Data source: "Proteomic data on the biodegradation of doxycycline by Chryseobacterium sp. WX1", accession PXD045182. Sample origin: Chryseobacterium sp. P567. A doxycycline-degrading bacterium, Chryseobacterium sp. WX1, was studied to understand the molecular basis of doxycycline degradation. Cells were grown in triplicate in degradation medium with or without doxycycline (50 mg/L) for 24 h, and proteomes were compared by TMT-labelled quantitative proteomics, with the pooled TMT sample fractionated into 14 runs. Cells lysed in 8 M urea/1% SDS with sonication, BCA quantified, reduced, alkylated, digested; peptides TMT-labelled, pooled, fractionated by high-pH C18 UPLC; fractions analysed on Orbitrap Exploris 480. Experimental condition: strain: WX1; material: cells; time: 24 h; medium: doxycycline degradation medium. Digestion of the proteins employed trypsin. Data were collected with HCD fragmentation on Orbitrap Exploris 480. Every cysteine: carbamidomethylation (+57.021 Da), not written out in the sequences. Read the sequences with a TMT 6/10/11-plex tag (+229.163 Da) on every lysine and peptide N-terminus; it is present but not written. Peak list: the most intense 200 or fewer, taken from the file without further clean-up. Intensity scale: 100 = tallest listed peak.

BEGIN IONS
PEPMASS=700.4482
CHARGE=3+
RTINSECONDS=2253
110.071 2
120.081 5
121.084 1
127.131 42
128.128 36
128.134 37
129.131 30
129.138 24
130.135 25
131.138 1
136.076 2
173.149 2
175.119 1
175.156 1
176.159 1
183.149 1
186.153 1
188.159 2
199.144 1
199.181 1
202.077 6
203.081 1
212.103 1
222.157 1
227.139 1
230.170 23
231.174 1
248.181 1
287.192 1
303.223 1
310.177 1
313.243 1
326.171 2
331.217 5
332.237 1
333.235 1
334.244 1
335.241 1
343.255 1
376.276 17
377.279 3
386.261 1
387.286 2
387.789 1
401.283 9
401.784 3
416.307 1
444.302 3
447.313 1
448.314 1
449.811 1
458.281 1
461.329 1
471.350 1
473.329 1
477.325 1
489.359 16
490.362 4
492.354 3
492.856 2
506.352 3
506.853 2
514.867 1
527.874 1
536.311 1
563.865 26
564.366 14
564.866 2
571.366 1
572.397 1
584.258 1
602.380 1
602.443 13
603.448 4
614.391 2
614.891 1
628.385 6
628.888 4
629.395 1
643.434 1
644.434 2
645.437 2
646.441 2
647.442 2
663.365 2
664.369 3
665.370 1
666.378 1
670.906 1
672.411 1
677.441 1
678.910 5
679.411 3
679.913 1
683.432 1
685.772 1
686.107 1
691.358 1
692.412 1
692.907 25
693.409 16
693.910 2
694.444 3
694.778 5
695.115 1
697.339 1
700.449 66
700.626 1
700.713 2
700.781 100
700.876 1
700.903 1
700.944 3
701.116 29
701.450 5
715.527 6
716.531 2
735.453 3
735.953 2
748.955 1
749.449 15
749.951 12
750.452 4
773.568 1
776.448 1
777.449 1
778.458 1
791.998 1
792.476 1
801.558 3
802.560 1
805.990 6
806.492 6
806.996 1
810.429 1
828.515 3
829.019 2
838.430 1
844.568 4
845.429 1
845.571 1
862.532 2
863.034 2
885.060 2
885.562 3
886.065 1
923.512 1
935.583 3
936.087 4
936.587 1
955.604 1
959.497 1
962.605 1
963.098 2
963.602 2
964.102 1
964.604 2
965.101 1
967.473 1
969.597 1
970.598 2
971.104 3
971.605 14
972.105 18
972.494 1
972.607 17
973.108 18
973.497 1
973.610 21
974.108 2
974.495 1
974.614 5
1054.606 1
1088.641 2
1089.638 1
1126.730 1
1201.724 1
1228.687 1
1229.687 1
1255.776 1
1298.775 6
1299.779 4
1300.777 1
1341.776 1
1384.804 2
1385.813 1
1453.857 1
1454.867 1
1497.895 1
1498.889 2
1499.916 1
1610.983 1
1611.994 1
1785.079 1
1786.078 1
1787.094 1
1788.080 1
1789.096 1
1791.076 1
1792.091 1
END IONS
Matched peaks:
376.276 y1 +K
489.359 y2 +L
602.443 y3 +I
715.527 y4 +I
844.568 y5 +E
1088.641 y7 +DE
1201.724 y8 +L
1298.775 y9 +P
828.515 y10 2+ +K
885.060 y11 2+ +I
331.217 b1 +T
444.302 b2 +I
801.558 b3 +K
401.283 b3 2+
449.811 b4 2+ +P
506.352 b5 2+ +L
1126.730 b6 +D
563.865 b6 2+
1255.776 b7 +E
628.385 b7 2+
1384.804 b8 +E
692.907 b8 2+
1497.895 b9 +I
749.449 b9 2+
1610.983 b10 +I
805.990 b10 2+
862.532 b11 2+ +L
471.350 y2-H2O
955.604 y6-H2O
536.311 y7-NH3 2+
303.223 a1
416.307 a2
773.568 a3
694.444 precursor-H2O 3+
694.778 precursor-NH3 3+
700.449 precursor 3+
326.171 internal-PLD
584.258 internal-PLDEE
683.432 internal-KPLD
697.339 internal-PLDEEI
230.170 whole tag
127.131 tag reporter
128.128 tag reporter
128.134 tag reporter
129.131 tag reporter
129.138 tag reporter
130.135 tag reporter
131.138 tag reporter
231.174 whole tag isotope
377.279 y1 isotope
401.784 b3 2+ isotope
490.362 y2 isotope
506.853 b5 2+ isotope
564.366 b6 2+ isotope
564.866 b6 2+ 2nd isotope
603.448 y3 isotope
628.888 b7 2+ isotope
629.395 b7 2+ 2nd isotope
693.409 b8 2+ isotope
693.910 b8 2+ 2nd isotope
695.115 precursor-NH3 3+ isotope
700.781 precursor 3+ isotope
716.531 y4 isotope
749.951 b9 2+ isotope
750.452 b9 2+ 2nd isotope
802.560 b3 isotope
806.492 b10 2+ isotope
806.996 b10 2+ 2nd isotope
829.019 y10 2+ isotope
845.571 y5 isotope
863.034 b11 2+ isotope
885.562 y11 2+ isotope
886.065 y11 2+ 2nd isotope
1089.638 y7 isotope
1299.779 y9 isotope
1300.777 y9 2nd isotope
1385.813 b8 isotope
1498.889 b9 isotope
1611.994 b10 isotope
Assignment: TIKPLDEEIILK, 0.99
Chemical formula: C89[13C]12H174N17[15N]3O26
Calculated monoisotopic mass: 2098.3222 Da
Error: +0.3 ppm
Intensity explained: 71%
Bond coverage: 11 of 11
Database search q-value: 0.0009
Neutral mass: 2098.323 Da
Peptide ends: one end was not made by the enzyme
Order taken from the database: none